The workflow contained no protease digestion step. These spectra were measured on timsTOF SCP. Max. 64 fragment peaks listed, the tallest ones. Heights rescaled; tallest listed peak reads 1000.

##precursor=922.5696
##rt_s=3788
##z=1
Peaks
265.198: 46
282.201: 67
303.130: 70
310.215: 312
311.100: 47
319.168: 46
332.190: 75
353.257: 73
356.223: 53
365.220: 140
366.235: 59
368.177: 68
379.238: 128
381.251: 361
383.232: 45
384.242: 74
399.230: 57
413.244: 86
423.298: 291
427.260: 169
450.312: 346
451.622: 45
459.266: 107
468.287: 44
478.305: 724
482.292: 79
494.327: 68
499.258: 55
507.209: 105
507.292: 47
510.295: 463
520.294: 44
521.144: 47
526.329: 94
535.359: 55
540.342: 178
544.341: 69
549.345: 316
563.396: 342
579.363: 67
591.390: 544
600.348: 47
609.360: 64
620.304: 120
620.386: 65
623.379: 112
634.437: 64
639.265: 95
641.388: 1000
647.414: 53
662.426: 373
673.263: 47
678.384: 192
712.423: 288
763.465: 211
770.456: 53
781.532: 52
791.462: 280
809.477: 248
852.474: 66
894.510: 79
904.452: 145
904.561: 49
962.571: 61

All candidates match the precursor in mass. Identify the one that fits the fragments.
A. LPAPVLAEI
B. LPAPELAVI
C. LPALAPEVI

The answer is A.

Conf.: 99%
Interpreted peaks:
332.190: y3
544.341: y5
641.388: y6
712.423: y7
809.477: y8
379.238: b4
478.305: b5
591.390: b6
662.426: b7
791.462: b8
427.260: y4-H2O
526.329: y5-H2O
623.379: y6-H2O
450.312: a5
563.396: a6
634.437: a7
763.465: a8
904.561: precursor-H2O
310.215: internal PVL
365.220: internal PAPV
381.251: internal APVL
413.244: internal VLAE
510.295: internal PVLAE
549.345: internal PAPVLA